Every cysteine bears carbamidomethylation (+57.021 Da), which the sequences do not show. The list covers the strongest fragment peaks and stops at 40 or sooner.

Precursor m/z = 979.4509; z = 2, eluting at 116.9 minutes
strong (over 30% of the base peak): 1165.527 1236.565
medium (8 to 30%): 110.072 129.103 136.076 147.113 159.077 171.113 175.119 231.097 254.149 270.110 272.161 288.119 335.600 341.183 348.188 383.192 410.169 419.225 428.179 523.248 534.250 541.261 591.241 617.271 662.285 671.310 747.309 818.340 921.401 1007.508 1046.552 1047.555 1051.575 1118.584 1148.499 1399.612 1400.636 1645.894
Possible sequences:
* IGTEGTYAPFSYHDASNK: 99%
Modifications: none | Monoisotopic mass: 1956.8854 Da | Bonds covered: 10 of 17 | Protein: ABC transporter, phosphonate, periplasmic substrate-binding protein (L490_2302, A0ABR4REC7) | Precursor neutral mass: 1956.887 Da | Order not shown by the fragments: I1-G2, E4-Y7, P9-F10, S11-Y12, S16-N17
Assigned peaks: imm H (110.072), y1-H2O (129.103), imm Y (136.076), y1 (147.113), internal-GT (159.077), b2 (171.113), internal-TE (231.097), b3-H2O (254.149), internal-GTE-H2O (270.110), b3 (272.161), internal-GTE (288.119), y3 (348.188), b4-H2O (383.192), y4 (419.225), y5 (534.250), b6-H2O (541.261), y6 (671.310), internal-PFSYHD (747.309), y8 (921.401), y10-NH3 (1148.499), y10 (1165.527), y11 (1236.565)

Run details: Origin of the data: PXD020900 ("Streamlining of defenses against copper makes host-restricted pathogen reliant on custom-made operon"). Taxonomy: Bordetella bronchiseptica. Experimental condition: material: cells; medium: Stainer-Scholte medium. The peptides result from digestion with trypsin. These spectra were measured on Q Exactive.